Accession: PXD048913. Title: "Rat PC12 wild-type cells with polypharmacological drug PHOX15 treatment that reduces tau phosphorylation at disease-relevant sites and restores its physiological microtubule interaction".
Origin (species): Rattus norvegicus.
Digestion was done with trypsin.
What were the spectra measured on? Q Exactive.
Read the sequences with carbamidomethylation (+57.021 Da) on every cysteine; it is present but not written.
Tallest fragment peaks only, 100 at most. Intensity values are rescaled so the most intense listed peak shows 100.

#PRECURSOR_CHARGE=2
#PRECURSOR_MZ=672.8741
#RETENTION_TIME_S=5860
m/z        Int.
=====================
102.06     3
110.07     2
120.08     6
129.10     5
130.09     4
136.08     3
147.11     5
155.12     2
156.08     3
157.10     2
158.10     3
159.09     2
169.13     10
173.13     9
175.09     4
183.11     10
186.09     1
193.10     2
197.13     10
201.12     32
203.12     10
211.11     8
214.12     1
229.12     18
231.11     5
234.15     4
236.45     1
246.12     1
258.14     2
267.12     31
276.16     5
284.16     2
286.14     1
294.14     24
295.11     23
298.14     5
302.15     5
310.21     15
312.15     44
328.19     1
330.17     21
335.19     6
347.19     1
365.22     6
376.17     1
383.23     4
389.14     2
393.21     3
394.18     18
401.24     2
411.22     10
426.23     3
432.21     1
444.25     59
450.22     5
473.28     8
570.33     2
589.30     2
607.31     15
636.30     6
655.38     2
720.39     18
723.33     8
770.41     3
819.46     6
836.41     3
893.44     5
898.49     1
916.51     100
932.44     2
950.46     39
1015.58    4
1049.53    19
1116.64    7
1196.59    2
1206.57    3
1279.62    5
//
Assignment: EVTVPVLYPAEK - high
PTMs: none
Theoretical neutral mass: 1343.7337 Da
Precursor error: -0.0 ppm
Explained intensity: 58%
Bonds covered: 10 of 11
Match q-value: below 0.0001
Source protein: Cell surface glycoprotein MUC18 (Mcam, Q9EPF2)
Organism: Rattus norvegicus
Precursor neutral mass: 1343.734 Da
Order not shown by the fragments: E1-V2
Ions assigned:
a1: 102.06
y1-H2O: 129.10
y1-NH3: 130.09
imm Y: 136.08
y1: 147.11
internal-VP-CO: 169.13
internal-VP: 197.13
a2: 201.12
b2-H2O: 211.11
b2: 229.12
y2-H2O: 258.14
y2: 276.16
internal-PAE: 298.14
internal-PVL: 310.21
b3-H2O: 312.15
b3: 330.17
y3: 347.19
b4-H2O: 411.22
y4-H2O: 426.23
y4: 444.25
internal-PVLY: 473.28
internal-PVLYP: 570.33
y5-H2O: 589.30
y5: 607.31
y6: 720.39
y7: 819.46
y8-H2O: 898.49
y8: 916.51
y9: 1015.58
y10: 1116.64
Probably mixed in: M(+15.99)FVGGLSWDTSK, 2+, precursor 672.32. Ions: y2 234.15, b2 295.11, y3 335.19, b3 394.18, y4 450.22, y5 636.30, y6 723.33, y8 893.44, y9 950.46, y10 1049.53, y11 1196.59